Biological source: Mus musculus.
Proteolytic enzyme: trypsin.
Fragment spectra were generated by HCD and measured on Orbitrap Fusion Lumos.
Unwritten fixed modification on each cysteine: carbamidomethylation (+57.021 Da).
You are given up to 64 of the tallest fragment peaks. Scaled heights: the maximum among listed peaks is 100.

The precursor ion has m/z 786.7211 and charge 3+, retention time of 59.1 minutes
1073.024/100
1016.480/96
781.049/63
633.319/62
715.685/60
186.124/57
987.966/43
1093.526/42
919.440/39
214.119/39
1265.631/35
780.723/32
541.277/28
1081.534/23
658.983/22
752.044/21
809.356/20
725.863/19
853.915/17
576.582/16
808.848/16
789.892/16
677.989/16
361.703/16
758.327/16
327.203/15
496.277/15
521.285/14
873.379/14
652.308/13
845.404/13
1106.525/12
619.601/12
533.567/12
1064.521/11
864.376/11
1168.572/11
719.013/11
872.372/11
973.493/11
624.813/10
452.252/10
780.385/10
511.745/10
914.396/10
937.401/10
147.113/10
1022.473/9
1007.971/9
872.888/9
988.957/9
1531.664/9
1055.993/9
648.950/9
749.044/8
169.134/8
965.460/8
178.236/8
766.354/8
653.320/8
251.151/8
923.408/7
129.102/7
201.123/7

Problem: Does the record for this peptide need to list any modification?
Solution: No, none.

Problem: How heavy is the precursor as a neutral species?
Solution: Take the m/z, subtract 1.00728, multiply what remains by 3, and you get 2357.141 Da.

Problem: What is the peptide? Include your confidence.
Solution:
* NVLGHMQQGGAPSPFDRNFGTK (99%)

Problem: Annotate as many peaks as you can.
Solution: y20 2+ = 1073.024 | y19 2+ = 1016.480 | precursor-NH3 3+ = 781.049 | y11 2+ = 633.319 | y20 3+ = 715.685 | a2 = 186.124 | y18 2+ = 987.966 | b11 = 1093.526 | y17 2+ = 919.440 | b2 = 214.119 | y11 = 1265.631 | precursor-H2O 3+ = 780.723 | y9 2+ = 541.277 | y9 = 1081.534 | y14 2+ = 725.863 | y16 2+ = 853.915 | y15 2+ = 789.892 | y19 3+ = 677.989 | y6 2+ = 361.703 | b3 = 327.203 | b5 = 521.285 | y16-NH3 2+ = 845.404 | b21 2+ = 1106.525 | y9-NH3 = 1064.521 | y10 = 1168.572 | y11-NH3 2+ = 624.813 | y4 = 452.252 | b7 = 780.385 | b10 2+ = 511.745 | y1 = 147.113 | y19-NH3 2+ = 1007.971 | b20 2+ = 1055.993 | b9 = 965.460 | y1-H2O = 129.102